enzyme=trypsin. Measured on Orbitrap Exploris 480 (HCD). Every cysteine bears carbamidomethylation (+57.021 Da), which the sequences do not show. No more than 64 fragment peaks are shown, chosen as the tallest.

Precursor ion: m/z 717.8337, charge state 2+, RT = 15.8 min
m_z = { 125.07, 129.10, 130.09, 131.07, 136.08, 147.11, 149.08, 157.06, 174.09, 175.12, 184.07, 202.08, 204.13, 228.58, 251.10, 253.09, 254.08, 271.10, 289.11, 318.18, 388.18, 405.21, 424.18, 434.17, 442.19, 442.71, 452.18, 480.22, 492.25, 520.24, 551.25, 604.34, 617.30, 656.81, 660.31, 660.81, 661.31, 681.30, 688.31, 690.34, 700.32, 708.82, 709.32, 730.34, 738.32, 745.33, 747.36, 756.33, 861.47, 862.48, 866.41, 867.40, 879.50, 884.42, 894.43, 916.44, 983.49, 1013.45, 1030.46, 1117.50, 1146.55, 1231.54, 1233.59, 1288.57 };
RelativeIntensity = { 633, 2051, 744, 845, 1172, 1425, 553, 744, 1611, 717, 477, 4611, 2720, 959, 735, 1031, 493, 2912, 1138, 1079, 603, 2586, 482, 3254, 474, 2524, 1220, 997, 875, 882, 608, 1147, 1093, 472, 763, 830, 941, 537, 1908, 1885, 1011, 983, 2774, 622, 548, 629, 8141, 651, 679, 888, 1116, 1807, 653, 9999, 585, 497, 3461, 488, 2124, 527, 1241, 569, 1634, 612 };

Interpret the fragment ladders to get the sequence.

A neutral mass of 1433.653 Da follows from the precursor at m/z 717.8337 with charge 2+.

We read the y series from the C-terminus, starting from water plus a proton (19.018):
y1 147.11: +128.09 = K
y2 204.13: +57.02 = G
y3 318.18: +114.05 = N
y4 405.21: +87.03 = S
y5 520.24: +115.03 = D
y7 690.34: +170.10 = a gap that fits A + V, or G + L/I (order open)
y8 747.36: +57.02 = G
y9 884.42: +137.06 = H
y10 983.49: +99.07 = V
y11 1146.55: +163.06 = Y
y12 1233.59: +87.04 = S
The gap from the last y ion to the whole peptide (MH+) is 201.07, which corresponds to a gap that fits N + S (order open)

b series, reading in from the N-terminus, initial value a proton (1.007):
b2 202.08: +201.07 = a gap that fits N + S (order open)
b3 289.11: +87.03 = S
b4 452.18: +163.07 = Y
b5 551.25: +99.07 = V
b6 688.31: +137.06 = H
b7 745.33: +57.02 = G
b? 1030.46: +285.13 = a gap that fits E + R, or V + W (order open)
b? 1117.50: +87.04 = S
b? 1231.54: +114.04 = N
b? 1288.57: +57.03 = G
From: last b ion; to: whole peptide (MH+ - H2O); difference: 128.08 = K

Together the steps give {201.07}SYVHG{170.10}DSNGK, with each open stretch written as its mass.

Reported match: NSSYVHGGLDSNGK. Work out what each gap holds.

NS accounts for the 201.07 gap (calc. 201.075).
GL accounts for the 170.10 gap (calc. 170.106).
Total: 1433.654 Da calculated, 1433.653 Da from the precursor.

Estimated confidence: 99%
What each peak is:
ion	m/z
y1 +K	147.11
y2 +G	204.13
y3 +N	318.18
y4 +S	405.21
y5 +D	520.24
y7 +GL	690.34
y8 +G	747.36
y9 +H	884.42
y9++	442.71
y10 +V	983.49
y10++	492.25
y11 +Y	1146.55
y12 +S	1233.59
y12++	617.30
y13++ +S	660.81
b2 +NS	202.08
b3 +S	289.11
b4 +Y	452.18
b5 +V	551.25
b6 +H	688.31
b7 +G	745.33
b10 +GLD	1030.46
b11 +S	1117.50
b12 +N	1231.54
b13 +G	1288.57
y1-H2O	129.10
y1-NH3	130.09
y4-NH3	388.18
y8-NH3	730.34
y9-H2O	866.41
y9-NH3	867.40
b2-H2O	184.07
b3-H2O	271.10
b4-H2O	434.17
a2	174.09
a4	424.18
a6	660.31
prec-NH3++	709.32
SY internal	251.10
Y immonium	136.08
y13++ 13C	661.31